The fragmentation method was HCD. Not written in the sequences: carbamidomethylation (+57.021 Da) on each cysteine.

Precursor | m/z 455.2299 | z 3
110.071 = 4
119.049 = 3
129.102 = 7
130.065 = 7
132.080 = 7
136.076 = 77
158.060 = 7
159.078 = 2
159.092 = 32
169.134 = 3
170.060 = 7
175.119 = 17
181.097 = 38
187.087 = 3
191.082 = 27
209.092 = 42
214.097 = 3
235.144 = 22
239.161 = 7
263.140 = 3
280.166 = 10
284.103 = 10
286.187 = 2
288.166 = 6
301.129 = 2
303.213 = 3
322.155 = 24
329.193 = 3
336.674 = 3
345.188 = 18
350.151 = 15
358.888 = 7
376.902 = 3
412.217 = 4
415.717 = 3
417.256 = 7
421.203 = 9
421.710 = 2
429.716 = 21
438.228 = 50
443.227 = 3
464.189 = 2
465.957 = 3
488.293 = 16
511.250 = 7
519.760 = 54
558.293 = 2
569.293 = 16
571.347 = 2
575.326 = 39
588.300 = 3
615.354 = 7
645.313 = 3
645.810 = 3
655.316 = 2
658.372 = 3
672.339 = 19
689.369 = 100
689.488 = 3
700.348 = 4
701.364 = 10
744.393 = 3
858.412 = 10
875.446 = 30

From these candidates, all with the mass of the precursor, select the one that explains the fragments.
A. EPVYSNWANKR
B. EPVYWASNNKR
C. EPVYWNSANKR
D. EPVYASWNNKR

C fits best.

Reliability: 0.99
Fragment matches: 689.369: y6, 136.076: Y immonium, 519.760: y8^2, 438.228: y7^2, 209.092: b2-18, 575.326: y5, 159.092: W immonium, 875.446: y7, 322.155: YW-28 internal, 235.144: VY-28 internal, 429.716: y7-17^2, 672.339: y6-17, 345.188: y6^2, 175.119: y1, 569.293: y9^2, 488.293: y4, 350.151: YW internal, 511.250: y8-17^2, 417.256: y3, 288.166: y5^2, 412.217: y10^3, 303.213: y2, 263.140: VY internal, 336.674: y6-17^2, 159.078: SA internal, 301.129: WN internal, 464.189: YWN internal, 286.187: y2-17, 558.293: y5-17